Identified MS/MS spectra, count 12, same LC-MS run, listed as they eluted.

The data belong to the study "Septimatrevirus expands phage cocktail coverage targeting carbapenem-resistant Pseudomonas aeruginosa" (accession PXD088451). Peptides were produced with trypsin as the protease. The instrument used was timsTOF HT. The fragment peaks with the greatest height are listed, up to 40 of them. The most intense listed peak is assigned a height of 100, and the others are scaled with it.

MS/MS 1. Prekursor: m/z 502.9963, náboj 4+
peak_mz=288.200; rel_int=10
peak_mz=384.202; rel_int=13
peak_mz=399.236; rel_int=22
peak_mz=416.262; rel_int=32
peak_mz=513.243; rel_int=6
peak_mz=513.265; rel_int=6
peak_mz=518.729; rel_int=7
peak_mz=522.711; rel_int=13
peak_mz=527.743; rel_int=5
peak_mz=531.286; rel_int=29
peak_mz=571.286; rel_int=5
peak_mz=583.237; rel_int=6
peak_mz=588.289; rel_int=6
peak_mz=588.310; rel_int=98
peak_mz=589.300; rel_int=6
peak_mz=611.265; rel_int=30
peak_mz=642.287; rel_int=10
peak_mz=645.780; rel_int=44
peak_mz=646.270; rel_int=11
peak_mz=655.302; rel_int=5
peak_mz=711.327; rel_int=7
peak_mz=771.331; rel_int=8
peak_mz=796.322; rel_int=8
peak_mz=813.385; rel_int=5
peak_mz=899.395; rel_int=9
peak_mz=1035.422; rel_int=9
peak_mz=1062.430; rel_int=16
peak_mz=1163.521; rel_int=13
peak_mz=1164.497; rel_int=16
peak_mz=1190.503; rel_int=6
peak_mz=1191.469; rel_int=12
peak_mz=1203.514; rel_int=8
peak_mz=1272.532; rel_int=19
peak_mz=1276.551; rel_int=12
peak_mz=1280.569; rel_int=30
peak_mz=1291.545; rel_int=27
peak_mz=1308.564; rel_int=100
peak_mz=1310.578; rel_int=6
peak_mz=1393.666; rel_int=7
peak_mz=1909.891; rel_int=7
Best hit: VFHEEEQHQGSIGDQIR
Assignment confidence: 99%
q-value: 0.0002
Observed mass: 2007.956 Da
Stretches of unproven order: F2-H3, I16-R17
Fragment assignments: y2+ (288.200) | y3+ (416.262) | y4+ (531.286) | y5+ (588.310) | y14++ (813.385) | y16+ (1909.891) | b3+ (384.202) | b4+ (513.243) | b5+ (642.287) | b6+ (771.331) | b7+ (899.395) | b8++ (518.729) | b9+ (1164.497) | b10++ (611.265) | b11+ (1308.564) | b12++ (711.327) | y3-NH3+ (399.236) | y5-NH3+ (571.286) | b10-H2O+ (1203.514) | b11-NH3+ (1291.545) | b11-H2O++ (645.780) | b11-NH3++ (646.270) | a11+ (1280.569)

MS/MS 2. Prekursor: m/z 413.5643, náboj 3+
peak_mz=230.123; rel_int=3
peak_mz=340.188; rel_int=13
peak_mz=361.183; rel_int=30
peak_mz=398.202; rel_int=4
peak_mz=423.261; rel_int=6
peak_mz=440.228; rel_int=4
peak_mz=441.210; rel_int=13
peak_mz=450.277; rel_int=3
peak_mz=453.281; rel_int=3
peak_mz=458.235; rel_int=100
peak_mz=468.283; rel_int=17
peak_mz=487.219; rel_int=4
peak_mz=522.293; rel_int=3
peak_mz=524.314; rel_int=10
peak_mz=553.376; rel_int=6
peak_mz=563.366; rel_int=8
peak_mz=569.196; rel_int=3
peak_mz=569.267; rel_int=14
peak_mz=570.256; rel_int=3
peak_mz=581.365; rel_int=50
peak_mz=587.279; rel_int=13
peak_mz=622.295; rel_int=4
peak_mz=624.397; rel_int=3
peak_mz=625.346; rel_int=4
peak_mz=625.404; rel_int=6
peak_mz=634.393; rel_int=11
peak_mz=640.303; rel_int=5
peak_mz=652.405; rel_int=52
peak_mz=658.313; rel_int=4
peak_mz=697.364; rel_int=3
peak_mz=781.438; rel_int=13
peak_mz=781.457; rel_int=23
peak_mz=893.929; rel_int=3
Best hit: KPLELAEPGER
Assignment confidence: 99%
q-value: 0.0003
Observed mass: 1237.671 Da
Stretches of unproven order: K1-E4, G9-R11
Fragment assignments: y3+ (361.183) | y4+ (458.235) | y5+ (587.279) | y6+ (658.313) | b4+ (468.283) | b5+ (581.365) | b6+ (652.405) | b7+ (781.438) | y4-H2O+ (440.228) | y4-NH3+ (441.210) | y5-H2O+ (569.267) | y5-NH3+ (570.256) | y6-H2O+ (640.303) | b4-H2O+ (450.277) | b6-H2O+ (634.393) | PLE internal (340.188)

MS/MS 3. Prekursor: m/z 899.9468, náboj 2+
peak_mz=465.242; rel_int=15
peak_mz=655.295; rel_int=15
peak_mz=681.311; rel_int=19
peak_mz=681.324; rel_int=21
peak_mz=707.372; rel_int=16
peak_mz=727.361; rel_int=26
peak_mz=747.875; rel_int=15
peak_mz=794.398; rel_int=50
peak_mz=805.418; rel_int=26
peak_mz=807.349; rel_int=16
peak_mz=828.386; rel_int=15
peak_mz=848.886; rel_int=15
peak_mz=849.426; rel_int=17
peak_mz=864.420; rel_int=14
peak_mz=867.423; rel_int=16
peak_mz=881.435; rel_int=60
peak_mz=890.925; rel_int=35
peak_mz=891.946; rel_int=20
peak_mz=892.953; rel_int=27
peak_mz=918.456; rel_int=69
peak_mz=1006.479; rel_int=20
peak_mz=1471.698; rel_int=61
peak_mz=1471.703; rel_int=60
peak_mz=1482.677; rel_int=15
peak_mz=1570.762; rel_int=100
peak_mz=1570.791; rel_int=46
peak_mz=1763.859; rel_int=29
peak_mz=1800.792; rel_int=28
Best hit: LDVHSELSPSSSQDGLK
Assignment confidence: 90%
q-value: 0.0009
Observed mass: 1797.879 Da
Stretches of unproven order: L1-D2, S5-E6, P9-D14, G15-K17
Fragment assignments: y9+ (918.456) | y14+ (1471.703) | y15+ (1570.762) | b4+ (465.242) | b6+ (681.324) | b7+ (794.398) | b8+ (881.435) | b14+ (1482.677) | y14-H2O++ (727.361) | parent-H2O++ (890.925)

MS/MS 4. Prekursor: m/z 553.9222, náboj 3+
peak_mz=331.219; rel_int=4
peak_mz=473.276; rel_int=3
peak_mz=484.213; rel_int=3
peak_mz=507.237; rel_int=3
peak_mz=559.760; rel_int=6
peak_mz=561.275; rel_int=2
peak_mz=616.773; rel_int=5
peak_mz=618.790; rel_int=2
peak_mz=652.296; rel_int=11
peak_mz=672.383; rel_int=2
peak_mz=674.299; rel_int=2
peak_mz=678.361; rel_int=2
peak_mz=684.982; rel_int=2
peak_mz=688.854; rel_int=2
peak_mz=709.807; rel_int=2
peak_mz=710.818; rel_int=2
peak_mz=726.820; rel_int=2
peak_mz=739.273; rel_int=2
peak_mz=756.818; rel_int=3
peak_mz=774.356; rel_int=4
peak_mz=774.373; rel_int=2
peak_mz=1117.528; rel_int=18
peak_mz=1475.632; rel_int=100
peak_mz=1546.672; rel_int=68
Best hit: LAGDADSPWWDDRR
Assignment confidence: 99%
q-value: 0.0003
Observed mass: 1658.745 Da
Stretches of unproven order: S7-W10
Fragment assignments: y2+ (331.219) | y4+ (561.275) | y8+ (1117.528) | y9++ (616.773) | y10++ (652.296) | y11++ (709.807) | y12+ (1475.632) | y13+ (1546.672) | y7-NH3++ (507.237)

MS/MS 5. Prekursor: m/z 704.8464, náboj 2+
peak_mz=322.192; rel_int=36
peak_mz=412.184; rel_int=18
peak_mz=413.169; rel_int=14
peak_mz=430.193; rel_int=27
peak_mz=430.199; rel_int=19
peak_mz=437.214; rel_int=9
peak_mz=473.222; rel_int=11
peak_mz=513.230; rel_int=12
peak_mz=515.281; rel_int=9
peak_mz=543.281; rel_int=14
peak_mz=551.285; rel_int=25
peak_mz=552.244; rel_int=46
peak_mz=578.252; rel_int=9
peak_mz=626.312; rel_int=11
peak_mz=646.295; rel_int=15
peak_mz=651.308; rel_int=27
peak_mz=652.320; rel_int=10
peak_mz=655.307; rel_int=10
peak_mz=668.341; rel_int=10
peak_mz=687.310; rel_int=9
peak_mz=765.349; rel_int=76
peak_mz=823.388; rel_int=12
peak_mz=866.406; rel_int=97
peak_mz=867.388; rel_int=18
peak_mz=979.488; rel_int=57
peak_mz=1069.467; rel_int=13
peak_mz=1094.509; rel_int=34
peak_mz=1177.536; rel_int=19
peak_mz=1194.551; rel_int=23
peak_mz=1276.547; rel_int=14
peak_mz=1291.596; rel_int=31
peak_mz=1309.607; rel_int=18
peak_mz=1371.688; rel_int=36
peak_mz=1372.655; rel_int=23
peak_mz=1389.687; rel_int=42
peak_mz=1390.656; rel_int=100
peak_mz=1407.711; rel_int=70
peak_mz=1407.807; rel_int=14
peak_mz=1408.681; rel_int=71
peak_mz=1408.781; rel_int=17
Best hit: VNTDLTNVDDFR
Assignment confidence: 90%
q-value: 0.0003
Observed mass: 1407.678 Da
Stretches of unproven order: N2-T3, F11-R12
Fragment assignments: y2+ (322.192) | y3+ (437.214) | y4+ (552.244) | y5+ (651.308) | y6+ (765.349) | y7+ (866.406) | y8+ (979.488) | y9+ (1094.509) | y11+ (1309.607) | y11++ (655.307) | b4+ (430.193) | b5+ (543.281) | y10-H2O+ (1177.536) | y11-H2O+ (1291.596) | y11-H2O++ (646.295) | b4-H2O+ (412.184) | b4-NH3+ (413.169) | b6-H2O+ (626.312) | b10-H2O+ (1069.467) | a5+ (515.281) | parent+ (1408.681)

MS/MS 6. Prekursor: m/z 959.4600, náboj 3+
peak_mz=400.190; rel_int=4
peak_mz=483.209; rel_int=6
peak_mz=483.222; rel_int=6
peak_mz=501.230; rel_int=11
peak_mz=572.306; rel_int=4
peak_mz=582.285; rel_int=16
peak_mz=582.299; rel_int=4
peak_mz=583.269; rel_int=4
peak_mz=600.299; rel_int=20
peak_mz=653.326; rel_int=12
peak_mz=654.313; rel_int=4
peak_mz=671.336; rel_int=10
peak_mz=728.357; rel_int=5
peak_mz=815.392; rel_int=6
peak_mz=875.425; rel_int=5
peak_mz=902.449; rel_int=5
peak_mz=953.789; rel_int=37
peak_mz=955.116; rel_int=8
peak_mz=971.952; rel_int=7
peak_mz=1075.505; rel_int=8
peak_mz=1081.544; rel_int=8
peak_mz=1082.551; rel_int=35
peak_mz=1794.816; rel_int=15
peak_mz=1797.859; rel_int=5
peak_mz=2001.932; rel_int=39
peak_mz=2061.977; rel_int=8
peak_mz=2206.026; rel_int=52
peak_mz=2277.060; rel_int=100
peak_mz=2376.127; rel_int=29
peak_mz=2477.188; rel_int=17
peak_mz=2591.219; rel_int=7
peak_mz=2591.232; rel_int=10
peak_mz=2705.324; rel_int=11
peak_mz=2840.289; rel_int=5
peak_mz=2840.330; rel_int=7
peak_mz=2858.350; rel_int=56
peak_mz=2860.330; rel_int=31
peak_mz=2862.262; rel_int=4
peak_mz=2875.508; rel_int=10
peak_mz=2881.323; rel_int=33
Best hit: GDLNTVAGFGFYQHGETPGLGGEVDNPK
Assignment confidence: 90%
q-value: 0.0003
Observed mass: 2875.358 Da
Stretches of unproven order: G1-L3, G10-F11, Y12-T17, P18-L20, G21-E23, V24-K28
Fragment assignments: y5+ (572.306) | y8+ (815.392) | y11+ (1082.551) | y17+ (1797.859) | y19+ (2001.932) | y21+ (2206.026) | y22+ (2277.060) | y23+ (2376.127) | y24+ (2477.188) | y25+ (2591.219) | b4+ (400.190) | b5+ (501.230) | b6+ (600.299) | b7+ (671.336) | b8+ (728.357) | b9+ (875.425) | b17+ (1794.816) | b20+ (2061.977) | b5-H2O+ (483.222) | b6-H2O+ (582.285) | b6-NH3+ (583.269) | b7-H2O+ (653.326) | b7-NH3+ (654.313) | parent-NH3+++ (953.789)

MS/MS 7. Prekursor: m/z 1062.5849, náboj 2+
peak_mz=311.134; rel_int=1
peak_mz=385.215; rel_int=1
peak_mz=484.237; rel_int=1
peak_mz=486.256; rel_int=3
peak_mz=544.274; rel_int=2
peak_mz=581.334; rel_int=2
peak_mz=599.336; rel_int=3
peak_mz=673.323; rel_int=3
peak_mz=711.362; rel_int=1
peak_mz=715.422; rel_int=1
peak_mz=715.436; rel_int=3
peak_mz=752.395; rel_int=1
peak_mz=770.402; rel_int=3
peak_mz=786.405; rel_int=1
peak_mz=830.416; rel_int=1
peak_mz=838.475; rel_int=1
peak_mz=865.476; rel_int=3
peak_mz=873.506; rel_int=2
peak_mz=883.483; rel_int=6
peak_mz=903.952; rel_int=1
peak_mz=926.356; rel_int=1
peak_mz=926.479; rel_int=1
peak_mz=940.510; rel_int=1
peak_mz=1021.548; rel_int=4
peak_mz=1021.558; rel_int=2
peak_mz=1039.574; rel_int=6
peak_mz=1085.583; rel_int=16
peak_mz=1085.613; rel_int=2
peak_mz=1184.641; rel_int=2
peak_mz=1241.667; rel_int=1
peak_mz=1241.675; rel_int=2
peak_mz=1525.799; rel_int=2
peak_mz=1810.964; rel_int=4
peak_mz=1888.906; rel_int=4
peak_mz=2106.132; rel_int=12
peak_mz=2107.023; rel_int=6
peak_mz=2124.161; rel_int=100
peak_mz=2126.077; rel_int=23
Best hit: LTVGDIGNLGVPDSAPISATVK
Assignment confidence: 90%
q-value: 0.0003
Observed mass: 2123.155 Da
Stretches of unproven order: L1-V3, G4-D5, G7-N8, P12-D13, S14-A15, P16-K22
Fragment assignments: y7+ (715.436) | y9+ (873.506) | y11+ (1085.583) | y12+ (1184.641) | y13+ (1241.675) | y16+ (1525.799) | y19+ (1810.964) | b5+ (486.256) | b6+ (599.336) | b8+ (770.402) | b9+ (883.483) | b10+ (940.510) | b11+ (1039.574) | b6-H2O+ (581.334) | b8-H2O+ (752.395) | b9-H2O+ (865.476) | b11-H2O+ (1021.558) | parent+ (2124.161)

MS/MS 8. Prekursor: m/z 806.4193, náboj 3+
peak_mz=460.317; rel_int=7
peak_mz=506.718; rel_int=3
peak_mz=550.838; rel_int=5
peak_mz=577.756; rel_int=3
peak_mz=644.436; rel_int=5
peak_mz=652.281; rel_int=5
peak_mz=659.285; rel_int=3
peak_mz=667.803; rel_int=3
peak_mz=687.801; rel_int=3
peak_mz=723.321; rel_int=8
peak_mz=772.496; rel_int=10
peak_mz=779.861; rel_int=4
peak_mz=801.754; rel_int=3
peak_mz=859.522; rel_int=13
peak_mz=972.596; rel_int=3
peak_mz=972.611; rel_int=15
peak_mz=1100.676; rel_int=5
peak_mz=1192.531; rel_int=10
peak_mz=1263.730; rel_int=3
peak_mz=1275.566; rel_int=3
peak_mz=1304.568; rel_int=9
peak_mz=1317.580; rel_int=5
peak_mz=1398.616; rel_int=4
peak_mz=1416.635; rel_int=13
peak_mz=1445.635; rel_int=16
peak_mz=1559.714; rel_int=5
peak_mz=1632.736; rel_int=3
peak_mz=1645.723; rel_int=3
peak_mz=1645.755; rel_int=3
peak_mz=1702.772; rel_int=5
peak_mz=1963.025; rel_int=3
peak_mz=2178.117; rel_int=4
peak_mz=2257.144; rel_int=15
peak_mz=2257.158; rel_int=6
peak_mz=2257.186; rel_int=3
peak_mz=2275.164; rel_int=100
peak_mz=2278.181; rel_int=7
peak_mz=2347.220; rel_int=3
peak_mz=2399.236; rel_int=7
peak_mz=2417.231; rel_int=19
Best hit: AAPSERPQDSDYQLSQALSLLK
Assignment confidence: 90%
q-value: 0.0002
Observed mass: 2416.236 Da
Stretches of unproven order: S4-D11, A17-L18, S19-K22
Fragment assignments: y4+ (460.317) | y6+ (644.436) | y7+ (772.496) | y8+ (859.522) | y9+ (972.611) | y10+ (1100.676) | y10++ (550.838) | y11+ (1263.730) | y19+ (2178.117) | y20+ (2275.164) | b11++ (577.756) | b12+ (1317.580) | b12++ (659.285) | b13+ (1445.635) | b13++ (723.321) | b14++ (779.861) | b15+ (1645.755) | y20-H2O+ (2257.144) | parent+ (2417.231)

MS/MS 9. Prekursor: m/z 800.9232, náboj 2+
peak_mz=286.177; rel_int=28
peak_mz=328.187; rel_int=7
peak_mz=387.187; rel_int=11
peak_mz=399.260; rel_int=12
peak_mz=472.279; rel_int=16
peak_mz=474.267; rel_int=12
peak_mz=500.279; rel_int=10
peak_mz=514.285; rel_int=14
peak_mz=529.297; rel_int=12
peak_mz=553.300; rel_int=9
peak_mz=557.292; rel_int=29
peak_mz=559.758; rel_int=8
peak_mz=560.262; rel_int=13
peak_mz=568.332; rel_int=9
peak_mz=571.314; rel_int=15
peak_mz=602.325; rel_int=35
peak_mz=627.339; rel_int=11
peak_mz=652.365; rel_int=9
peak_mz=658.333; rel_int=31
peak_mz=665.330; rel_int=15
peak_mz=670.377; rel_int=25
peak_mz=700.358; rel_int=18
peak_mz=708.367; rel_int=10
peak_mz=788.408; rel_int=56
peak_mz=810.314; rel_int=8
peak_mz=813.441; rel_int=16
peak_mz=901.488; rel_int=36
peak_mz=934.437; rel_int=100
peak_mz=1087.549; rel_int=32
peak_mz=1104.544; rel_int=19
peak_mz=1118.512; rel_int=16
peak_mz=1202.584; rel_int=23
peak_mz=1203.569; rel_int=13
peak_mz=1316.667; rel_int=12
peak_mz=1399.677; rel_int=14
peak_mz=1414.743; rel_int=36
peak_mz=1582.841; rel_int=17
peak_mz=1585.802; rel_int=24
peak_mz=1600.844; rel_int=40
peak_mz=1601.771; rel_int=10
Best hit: SVVLDGELWQLDAR
Assignment confidence: 99%
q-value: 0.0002
Observed mass: 1599.832 Da
Stretches of unproven order: S1-V2, L11-R14
Fragment assignments: y4+ (474.267) | y5+ (602.325) | y6+ (788.408) | y7+ (901.488) | y9+ (1087.549) | y10+ (1202.584) | y11++ (658.333) | y12+ (1414.743) | b3+ (286.177) | b4+ (399.260) | b5+ (514.285) | b6+ (571.314) | b7+ (700.358) | b8+ (813.441) | b6-H2O+ (553.300) | parent+ (1600.844) | VLD internal (328.187)

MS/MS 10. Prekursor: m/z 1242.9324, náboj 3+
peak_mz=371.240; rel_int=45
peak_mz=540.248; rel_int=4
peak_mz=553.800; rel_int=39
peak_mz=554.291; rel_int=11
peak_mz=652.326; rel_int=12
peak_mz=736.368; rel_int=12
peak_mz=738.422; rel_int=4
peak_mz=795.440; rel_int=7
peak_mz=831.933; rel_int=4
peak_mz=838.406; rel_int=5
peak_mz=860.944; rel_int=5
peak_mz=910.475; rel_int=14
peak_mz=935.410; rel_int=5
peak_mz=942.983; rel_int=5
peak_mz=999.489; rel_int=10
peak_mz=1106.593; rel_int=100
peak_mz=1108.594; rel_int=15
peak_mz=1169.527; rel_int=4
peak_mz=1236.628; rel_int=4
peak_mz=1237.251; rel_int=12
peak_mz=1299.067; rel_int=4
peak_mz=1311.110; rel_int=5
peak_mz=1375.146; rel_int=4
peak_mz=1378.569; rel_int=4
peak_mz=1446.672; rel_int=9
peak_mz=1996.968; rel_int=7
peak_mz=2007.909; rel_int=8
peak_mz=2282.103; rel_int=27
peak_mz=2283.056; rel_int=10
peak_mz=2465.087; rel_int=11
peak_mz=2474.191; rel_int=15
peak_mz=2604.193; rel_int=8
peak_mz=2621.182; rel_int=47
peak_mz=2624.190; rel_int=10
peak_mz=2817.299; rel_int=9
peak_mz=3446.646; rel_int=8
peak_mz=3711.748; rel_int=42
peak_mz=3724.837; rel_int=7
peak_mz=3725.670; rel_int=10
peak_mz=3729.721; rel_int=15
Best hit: (-17.03)-QAVADALWAAHNGGTPWDYGATNNGVPVDGPNGVPVR
Assignment confidence: 90%
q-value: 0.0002
Source protein: Baseplate protein J-like barrel domain-containing protein (A0A6M4B7M4)
Observed mass: 3725.775 Da
Stretches of unproven order: Q1-L7, A9-T15, P16-W17, D18-Y19, A21-N24, G25-V26, P27-V28, P31-V34, P35-R37
Fragment assignments: y3+ (371.240) | y7+ (738.422) | y8+ (795.440) | y9+ (910.475) | y11+ (1106.593) | y11++ (553.800) | y17++ (831.933) | y20++ (999.489) | b7+ (652.326) | b8+ (838.406) | b15+ (1446.672) | b19+ (2007.909) | b24+ (2465.087) | b26+ (2621.182) | b26++ (1311.110) | b28+ (2817.299) | parent-NH3+++ (1237.251)

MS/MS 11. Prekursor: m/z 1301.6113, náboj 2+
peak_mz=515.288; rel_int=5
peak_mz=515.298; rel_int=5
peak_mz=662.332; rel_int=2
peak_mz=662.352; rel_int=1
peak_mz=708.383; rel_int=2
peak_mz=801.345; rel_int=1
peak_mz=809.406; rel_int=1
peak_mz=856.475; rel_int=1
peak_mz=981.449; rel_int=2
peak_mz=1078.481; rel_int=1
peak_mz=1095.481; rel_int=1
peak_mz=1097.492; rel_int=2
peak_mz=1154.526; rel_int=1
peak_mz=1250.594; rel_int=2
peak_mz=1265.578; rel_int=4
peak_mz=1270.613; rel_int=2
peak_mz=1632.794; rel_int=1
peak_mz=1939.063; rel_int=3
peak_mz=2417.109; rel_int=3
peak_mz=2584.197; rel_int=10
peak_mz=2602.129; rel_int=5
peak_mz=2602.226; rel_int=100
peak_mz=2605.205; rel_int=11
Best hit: VSLFFNDSDQLAGLNGDFM(+15.99)PGVSR
Assignment confidence: 90%
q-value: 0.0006
Observed mass: 2601.208 Da
Stretches of unproven order: V1-F4, F5-N6, D7-A12, G13-L14, G16-D17, P20-R24
Fragment assignments: y5+ (515.298) | y6+ (662.332) | y7+ (809.406) | y9+ (981.449) | y10+ (1095.481) | y12+ (1265.578) | y20++ (1078.481) | b6+ (708.383) | parent+ (2602.226)

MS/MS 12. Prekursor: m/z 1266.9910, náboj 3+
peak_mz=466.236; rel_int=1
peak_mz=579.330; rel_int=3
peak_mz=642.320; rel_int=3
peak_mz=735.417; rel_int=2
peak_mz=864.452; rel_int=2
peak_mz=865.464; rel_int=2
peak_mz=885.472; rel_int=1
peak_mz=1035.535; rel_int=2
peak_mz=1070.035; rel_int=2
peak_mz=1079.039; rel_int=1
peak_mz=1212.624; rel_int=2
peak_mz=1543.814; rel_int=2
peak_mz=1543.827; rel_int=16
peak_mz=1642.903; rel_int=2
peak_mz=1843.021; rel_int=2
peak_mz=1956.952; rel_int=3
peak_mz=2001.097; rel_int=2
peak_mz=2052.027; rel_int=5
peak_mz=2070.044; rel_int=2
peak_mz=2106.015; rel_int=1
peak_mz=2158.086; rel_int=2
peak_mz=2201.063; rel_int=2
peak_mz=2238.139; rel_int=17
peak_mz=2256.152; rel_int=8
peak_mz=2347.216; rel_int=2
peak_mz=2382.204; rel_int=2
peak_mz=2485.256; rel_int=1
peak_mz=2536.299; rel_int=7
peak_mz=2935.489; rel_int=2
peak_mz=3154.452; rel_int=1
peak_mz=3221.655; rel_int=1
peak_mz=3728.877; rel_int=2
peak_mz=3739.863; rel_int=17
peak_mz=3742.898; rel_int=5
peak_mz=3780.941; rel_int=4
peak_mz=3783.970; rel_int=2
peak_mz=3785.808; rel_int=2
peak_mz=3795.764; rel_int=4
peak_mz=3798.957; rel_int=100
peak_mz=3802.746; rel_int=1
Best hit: DVAILEKDPDSGVLSC(+57.02)VGTLSVPAGQQVVEGVLQYR
Assignment confidence: 90%
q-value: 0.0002
Observed mass: 3797.951 Da
Stretches of unproven order: D1-L14, S15-V17, G18-T19, P23-A24, G25-V29, G31-V32, Q34-R36
Fragment assignments: y3+ (466.236) | y4+ (579.330) | y6+ (735.417) | y7+ (864.452) | y14+ (1543.827) | y15+ (1642.903) | y16++ (865.464) | y17+ (1843.021) | y19+ (2001.097) | y22+ (2347.216) | b19+ (1956.952) | b20+ (2070.044) | b20++ (1035.535) | b21++ (1079.039) | b22+ (2256.152) | b24++ (1212.624) | b29+ (2935.489) | b20-H2O+ (2052.027) | b21-H2O++ (1070.035) | b22-H2O+ (2238.139) | parent+ (3798.957)